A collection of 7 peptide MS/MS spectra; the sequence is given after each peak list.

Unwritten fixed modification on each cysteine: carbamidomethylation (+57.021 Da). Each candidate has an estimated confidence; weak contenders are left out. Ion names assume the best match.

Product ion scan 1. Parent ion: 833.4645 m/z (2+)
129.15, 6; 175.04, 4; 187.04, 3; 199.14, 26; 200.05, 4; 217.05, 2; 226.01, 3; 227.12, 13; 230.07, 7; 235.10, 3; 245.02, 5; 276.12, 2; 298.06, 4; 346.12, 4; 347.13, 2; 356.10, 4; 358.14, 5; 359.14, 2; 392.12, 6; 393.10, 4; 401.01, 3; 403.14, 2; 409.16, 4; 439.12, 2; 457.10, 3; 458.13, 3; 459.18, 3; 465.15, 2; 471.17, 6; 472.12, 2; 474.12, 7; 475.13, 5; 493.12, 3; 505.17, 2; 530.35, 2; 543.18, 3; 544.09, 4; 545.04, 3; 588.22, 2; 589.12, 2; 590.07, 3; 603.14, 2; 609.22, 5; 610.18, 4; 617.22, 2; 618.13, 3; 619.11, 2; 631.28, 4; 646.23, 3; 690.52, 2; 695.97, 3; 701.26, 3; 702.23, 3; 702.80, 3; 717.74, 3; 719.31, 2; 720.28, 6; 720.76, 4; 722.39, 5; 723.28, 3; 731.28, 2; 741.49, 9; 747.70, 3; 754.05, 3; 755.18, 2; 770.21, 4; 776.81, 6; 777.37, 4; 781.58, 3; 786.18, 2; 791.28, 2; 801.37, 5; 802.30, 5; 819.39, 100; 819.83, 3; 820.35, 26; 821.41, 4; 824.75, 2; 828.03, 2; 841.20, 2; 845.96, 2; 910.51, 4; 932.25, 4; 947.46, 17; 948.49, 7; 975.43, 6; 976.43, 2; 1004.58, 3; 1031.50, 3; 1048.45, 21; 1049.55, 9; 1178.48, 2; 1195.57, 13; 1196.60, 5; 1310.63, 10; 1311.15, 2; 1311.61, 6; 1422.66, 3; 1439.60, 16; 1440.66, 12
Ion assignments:
175.04 y1 +R
409.16 y3 +SF
609.22 y5 +SL
722.39 y6 +L
819.39 y7 +P
947.46 y8 +K
1048.45 y9 +T
1195.57 y10 +F
1310.63 y11 +D
1439.60 y12 +E
227.12 b2 +II
356.10 b3 +E
471.17 b4 +D
719.31 b6 +FT
392.12 y3-NH3
505.17 y4-NH3
801.37 y7-H2O
1031.50 y9-NH3
1422.66 y12-NH3
701.26 b6-H2O
199.14 a2
472.12 b4 isotope
723.28 y6 isotope
948.49 y8 isotope
1049.55 y9 isotope
1196.60 y10 isotope
1440.66 y12 isotope
Proposed sequence: IIEDFTKPLSLSFR - 99%
Protein's organism: Trichodesmium erythraeum

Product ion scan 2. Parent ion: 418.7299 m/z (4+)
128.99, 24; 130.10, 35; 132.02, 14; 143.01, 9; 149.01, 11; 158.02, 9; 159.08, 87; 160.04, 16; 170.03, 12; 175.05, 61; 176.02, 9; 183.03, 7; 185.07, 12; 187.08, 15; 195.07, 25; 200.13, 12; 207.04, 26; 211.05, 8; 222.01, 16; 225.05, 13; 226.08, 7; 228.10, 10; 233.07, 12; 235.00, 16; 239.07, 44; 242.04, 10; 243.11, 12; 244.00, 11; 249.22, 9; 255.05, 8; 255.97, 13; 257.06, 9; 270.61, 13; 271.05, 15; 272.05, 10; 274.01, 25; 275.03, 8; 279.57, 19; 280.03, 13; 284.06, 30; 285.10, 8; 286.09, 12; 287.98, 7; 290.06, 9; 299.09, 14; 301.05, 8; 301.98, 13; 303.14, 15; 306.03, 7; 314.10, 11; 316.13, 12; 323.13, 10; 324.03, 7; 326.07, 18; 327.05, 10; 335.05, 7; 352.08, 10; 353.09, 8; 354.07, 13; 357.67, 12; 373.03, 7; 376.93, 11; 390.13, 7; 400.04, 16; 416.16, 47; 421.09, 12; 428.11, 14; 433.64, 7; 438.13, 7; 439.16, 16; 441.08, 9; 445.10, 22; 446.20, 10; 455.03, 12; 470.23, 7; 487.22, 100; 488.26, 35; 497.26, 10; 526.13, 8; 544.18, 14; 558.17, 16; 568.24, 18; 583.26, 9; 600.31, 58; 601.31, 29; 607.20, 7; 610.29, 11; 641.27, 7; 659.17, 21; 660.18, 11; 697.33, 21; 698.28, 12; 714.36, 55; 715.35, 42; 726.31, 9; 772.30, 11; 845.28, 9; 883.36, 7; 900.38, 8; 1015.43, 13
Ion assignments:
175.05 y1 +R
303.14 y2 +K
416.16 y3 +L
487.22 y4 +A
600.31 y5 +L
714.36 y6 +N
900.38 y7 +W
1015.43 y8 +D
544.18 y9²⁺ +A
352.08 b3 +LTH
439.16 b4 +S
772.30 b7 +FAD
158.02 y1-NH3
286.09 y2-NH3
470.23 y4-NH3
583.26 y5-NH3
697.33 y6-NH3
883.36 y7-NH3
421.09 b4-H2O
568.24 b5-H2O
187.08 a2
558.17 a5
159.08 imm W
488.26 y4 isotope
601.31 y5 isotope
698.28 y6-NH3 isotope
Proposed sequence: LTHSFADWNLALKR - 99%
Protein's organism: Trichodesmium erythraeum

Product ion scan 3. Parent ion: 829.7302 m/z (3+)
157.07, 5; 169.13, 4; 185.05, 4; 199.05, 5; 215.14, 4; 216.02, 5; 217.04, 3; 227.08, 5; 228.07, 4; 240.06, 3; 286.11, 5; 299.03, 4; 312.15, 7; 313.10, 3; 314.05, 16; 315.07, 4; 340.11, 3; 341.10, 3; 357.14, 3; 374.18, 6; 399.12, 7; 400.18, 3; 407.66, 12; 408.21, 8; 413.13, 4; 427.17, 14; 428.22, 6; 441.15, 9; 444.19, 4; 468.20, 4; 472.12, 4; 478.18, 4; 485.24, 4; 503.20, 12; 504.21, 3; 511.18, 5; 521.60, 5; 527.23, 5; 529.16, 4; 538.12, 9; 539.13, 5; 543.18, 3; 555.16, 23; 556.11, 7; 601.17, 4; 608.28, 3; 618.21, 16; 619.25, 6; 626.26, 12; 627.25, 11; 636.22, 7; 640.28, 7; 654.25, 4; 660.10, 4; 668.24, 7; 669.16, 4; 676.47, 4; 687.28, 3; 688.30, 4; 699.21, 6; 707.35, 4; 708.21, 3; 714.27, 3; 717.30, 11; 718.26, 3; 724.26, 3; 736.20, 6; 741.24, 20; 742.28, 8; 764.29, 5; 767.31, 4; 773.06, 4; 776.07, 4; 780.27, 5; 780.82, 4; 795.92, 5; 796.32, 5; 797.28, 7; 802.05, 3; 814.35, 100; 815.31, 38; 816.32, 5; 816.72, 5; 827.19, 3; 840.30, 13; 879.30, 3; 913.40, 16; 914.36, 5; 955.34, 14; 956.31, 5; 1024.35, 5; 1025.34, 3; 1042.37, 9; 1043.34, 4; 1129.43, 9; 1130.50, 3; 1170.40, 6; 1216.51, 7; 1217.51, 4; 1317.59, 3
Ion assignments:
374.18 y3 +NLK
503.20 y4 +E
618.21 y5 +D
717.30 y6 +V
814.35 y7 +P
407.66 y7²⁺
913.40 y8 +V
1129.43 y10 +SE
1216.51 y11 +S
1317.59 y12 +T
185.05 b2 +SP
314.05 b3 +E
427.17 b4 +I
555.16 b5 +Q
626.26 b6 +A
741.24 b7 +D
840.30 b8 +V
955.34 b9 +D
1170.40 b11 +SQ
636.22 b12²⁺ +T
357.14 y3-NH3
601.17 y5-NH3
796.32 y7-H2O
797.28 y7-NH3
538.12 b5-NH3
724.26 b7-NH3
157.07 a2
286.11 a3
1042.37 b10 or y9
504.21 y4 isotope
556.11 b5 isotope
619.25 y5 isotope
718.26 y6 isotope
742.28 b7 isotope
815.31 y7 isotope
914.36 y8 isotope
956.31 b9 isotope
1130.50 y10 isotope
1217.51 y11 isotope
Proposed sequence: SPEIQADVDSQTSSEVPVDENLK - 99%
Protein's organism: Trichodesmium erythraeum

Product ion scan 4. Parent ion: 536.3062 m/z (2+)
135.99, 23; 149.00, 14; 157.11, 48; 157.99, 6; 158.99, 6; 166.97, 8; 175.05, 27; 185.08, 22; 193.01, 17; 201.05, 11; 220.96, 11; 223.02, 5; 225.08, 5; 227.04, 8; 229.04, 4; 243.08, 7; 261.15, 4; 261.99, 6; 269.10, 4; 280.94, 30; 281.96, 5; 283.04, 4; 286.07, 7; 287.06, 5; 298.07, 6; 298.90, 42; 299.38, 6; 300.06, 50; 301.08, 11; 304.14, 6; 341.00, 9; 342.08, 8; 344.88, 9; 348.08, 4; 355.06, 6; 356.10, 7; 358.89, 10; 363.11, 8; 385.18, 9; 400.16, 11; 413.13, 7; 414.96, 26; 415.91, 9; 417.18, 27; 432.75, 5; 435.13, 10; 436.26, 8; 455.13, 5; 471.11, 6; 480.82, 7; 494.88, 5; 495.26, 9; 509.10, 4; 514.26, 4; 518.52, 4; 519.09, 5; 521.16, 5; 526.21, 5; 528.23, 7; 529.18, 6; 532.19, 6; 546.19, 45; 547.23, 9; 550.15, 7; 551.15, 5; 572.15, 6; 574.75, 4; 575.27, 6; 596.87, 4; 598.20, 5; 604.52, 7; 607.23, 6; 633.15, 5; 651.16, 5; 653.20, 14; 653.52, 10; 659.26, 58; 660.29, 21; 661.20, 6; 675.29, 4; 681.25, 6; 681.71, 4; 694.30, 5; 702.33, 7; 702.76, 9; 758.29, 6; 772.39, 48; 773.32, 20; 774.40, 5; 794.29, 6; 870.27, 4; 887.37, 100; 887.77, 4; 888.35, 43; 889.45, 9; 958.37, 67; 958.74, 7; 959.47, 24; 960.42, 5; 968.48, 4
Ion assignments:
175.05 y1 +R
304.14 y2 +E
417.18 y3 +L
546.19 y4 +E
659.26 y5 +L
772.39 y6 +L
887.37 y7 +D
958.37 y8 +A
185.08 b2 +IA
300.06 b3 +D
413.13 b4 +L
526.21 b5 +L
286.07 y2-H2O
400.16 y3-NH3
528.23 y4-H2O
166.97 b2-H2O
157.11 a2
385.18 a4
547.23 y4 isotope
660.29 y5 isotope
773.32 y6 isotope
Proposed sequence: IADLLELER - 99%
Protein's organism: Trichodesmium erythraeum

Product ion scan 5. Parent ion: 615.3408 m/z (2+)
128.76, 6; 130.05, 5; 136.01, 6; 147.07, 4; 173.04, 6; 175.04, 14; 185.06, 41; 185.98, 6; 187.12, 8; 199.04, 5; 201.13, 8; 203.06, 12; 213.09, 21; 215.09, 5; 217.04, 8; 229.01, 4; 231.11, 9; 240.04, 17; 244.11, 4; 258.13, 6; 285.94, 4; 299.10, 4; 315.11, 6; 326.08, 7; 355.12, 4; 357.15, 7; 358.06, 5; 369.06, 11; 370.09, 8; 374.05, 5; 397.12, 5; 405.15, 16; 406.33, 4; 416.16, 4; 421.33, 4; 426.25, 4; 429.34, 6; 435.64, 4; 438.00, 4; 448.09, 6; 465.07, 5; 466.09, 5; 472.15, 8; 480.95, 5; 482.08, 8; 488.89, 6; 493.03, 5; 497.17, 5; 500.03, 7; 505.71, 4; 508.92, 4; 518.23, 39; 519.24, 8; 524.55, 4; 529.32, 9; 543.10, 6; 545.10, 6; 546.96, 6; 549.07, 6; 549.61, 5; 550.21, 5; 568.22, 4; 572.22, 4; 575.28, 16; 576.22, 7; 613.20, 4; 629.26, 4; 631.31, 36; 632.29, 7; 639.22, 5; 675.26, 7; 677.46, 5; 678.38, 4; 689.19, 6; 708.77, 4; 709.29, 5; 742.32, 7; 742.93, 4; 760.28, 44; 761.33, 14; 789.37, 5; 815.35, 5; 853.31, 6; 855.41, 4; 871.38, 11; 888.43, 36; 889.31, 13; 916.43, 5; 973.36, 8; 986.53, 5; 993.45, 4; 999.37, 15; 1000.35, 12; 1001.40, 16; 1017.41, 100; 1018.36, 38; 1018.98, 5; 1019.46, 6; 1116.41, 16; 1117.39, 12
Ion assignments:
175.04 y1 +R
405.15 y3 +TE
518.23 y4 +L
631.31 y5 +I
760.28 y6 +E
888.43 y7 +Q
1017.41 y8 +E
1116.41 y9 +V
213.09 b2 +IV
742.32 y6-H2O
871.38 y7-NH3
999.37 y8-H2O
185.06 a2
406.33 y3 isotope
519.24 y4 isotope
632.29 y5 isotope
761.33 y6 isotope
889.31 y7 isotope
1000.35 y8-H2O isotope
1018.36 y8 isotope
1117.39 y9 isotope
Proposed sequence: IVEQEILTER - 99%
Protein's organism: Trichodesmium erythraeum

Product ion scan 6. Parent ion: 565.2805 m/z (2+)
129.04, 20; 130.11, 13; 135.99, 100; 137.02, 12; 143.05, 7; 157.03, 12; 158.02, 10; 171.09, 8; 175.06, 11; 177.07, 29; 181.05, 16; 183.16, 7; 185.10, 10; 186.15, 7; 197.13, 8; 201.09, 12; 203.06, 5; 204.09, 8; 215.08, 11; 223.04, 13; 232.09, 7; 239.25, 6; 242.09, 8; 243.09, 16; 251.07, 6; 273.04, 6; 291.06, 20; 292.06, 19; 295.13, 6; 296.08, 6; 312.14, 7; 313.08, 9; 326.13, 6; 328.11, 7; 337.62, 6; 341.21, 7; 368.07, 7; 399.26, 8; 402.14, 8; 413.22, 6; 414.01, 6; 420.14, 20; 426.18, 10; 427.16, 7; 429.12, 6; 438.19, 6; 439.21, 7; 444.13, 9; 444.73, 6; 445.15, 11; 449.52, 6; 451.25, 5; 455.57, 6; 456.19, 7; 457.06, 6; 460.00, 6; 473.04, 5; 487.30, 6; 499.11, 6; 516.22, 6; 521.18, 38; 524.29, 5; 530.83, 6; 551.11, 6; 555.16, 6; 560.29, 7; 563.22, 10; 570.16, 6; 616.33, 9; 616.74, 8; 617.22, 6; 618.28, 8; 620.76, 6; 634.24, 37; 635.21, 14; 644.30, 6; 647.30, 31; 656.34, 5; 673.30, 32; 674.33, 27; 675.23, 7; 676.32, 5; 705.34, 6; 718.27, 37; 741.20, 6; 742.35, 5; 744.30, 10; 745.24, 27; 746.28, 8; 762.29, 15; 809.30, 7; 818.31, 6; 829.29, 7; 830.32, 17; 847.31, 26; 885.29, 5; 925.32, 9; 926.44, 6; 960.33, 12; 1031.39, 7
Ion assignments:
204.09 y2 +GK
291.06 y3 +S
420.14 y4 +E
521.18 y5 +T
634.24 y6 +I
762.29 y7 +Q
925.32 y8 +Y
368.07 b3 +GFY
129.04 y1-H2O
273.04 y3-H2O
402.14 y4-H2O
744.30 y7-H2O
177.07 a2
135.99 imm Y
635.21 y6 isotope
Proposed sequence: GFYQITESGK - 99%
Protein's organism: Trichodesmium erythraeum

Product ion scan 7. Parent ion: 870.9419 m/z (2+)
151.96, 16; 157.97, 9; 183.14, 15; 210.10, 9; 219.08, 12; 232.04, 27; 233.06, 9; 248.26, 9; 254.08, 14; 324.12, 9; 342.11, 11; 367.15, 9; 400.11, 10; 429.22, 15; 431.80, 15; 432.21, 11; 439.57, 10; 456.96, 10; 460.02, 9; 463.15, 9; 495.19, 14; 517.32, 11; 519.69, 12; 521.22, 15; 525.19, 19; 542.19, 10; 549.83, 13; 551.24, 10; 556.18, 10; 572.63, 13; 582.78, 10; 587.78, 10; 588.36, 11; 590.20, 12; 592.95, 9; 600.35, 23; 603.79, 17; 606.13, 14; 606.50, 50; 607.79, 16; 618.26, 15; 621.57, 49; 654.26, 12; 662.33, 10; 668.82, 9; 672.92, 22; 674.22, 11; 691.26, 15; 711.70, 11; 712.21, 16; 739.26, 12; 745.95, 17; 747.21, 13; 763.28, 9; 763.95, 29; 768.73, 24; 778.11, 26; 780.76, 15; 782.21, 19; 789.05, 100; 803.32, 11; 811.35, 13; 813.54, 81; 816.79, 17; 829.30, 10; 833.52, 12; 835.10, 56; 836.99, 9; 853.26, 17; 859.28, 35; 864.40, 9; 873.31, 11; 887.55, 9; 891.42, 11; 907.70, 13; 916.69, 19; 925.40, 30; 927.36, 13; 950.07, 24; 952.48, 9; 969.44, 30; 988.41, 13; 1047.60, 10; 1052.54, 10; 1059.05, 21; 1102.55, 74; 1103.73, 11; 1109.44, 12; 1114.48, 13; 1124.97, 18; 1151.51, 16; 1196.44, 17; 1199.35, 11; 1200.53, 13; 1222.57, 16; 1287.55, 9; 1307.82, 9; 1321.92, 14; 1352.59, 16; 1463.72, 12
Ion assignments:
248.26 y2 +TK
590.20 y6
833.52 y8 +QD
1102.55 y11 +PAT
600.35 y12²⁺ +P
542.19 b5
1151.51 b11
1222.57 b12 +A
210.10 b2-H2O
525.19 b5-NH3
891.42 b9-NH3
1103.73 y11 isotope
Proposed sequence: INAENPPATQDATAVTK - 90%
Protein's organism: Trichodesmium erythraeum

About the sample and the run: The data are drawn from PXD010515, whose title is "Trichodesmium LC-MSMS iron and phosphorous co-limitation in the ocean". The sample was prepared from Trichodesmium erythraeum IMS101. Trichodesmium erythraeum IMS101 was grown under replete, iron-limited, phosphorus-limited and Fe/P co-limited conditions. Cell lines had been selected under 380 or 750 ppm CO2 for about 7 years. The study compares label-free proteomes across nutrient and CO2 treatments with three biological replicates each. Sample details: strain: IMS101. Enzyme used for proteolysis: trypsin. Instrument = Orbitrap Fusion. Fragment m/z values are accurate only to about 0.5.